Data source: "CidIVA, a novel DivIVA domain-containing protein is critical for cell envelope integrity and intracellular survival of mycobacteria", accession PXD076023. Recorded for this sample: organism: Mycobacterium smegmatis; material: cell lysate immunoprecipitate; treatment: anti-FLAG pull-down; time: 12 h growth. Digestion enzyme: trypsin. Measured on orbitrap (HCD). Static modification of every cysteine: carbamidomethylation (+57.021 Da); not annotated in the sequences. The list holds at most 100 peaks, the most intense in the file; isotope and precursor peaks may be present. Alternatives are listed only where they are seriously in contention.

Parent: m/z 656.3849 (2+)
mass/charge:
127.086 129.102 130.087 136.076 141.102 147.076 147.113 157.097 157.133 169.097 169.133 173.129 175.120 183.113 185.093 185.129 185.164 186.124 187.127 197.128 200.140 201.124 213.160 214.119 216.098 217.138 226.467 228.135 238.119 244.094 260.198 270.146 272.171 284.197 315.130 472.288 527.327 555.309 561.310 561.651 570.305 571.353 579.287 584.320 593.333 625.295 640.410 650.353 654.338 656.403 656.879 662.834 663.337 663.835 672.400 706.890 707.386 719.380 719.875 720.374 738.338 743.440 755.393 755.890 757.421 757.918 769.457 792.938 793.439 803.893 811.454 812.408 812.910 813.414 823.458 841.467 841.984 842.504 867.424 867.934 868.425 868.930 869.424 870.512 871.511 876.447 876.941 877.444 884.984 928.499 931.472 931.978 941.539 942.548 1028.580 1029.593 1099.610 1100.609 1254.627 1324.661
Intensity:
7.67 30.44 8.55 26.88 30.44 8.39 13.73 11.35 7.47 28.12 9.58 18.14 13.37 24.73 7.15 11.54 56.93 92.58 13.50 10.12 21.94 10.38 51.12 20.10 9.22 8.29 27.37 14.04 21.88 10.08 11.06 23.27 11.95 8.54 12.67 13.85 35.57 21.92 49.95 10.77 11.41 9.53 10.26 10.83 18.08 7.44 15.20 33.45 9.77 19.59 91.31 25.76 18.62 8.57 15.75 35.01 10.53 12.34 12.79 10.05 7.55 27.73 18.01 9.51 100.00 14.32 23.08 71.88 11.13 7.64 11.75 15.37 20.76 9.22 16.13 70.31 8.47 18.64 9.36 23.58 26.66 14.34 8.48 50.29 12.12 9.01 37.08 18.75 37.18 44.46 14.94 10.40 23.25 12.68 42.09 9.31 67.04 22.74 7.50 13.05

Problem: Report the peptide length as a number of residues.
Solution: Residues: 13.

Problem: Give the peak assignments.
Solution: 175.120 y1 +R; 527.327 y5; 640.410 y6 +L; 769.457 y7 +E; 870.512 y8 +T; 941.539 y9 +A; 1028.580 y10 +S; 1099.610 y11 +A; 213.160 b2 +VL; 284.197 b3 +A; 654.338 b7-18; 185.164 a2; 871.511 y8 13C; 942.548 y9 13C; 1100.609 y11 13C

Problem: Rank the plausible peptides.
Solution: VLASATELPVGVR
P(correct): 99%

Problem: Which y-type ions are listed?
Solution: y1, y5, y6, y7, y8, y9, y10 and y11.

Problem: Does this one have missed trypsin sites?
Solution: No missed sites.

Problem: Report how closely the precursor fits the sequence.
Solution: The expected m/z is 656.3852, making the error -0.4 ppm.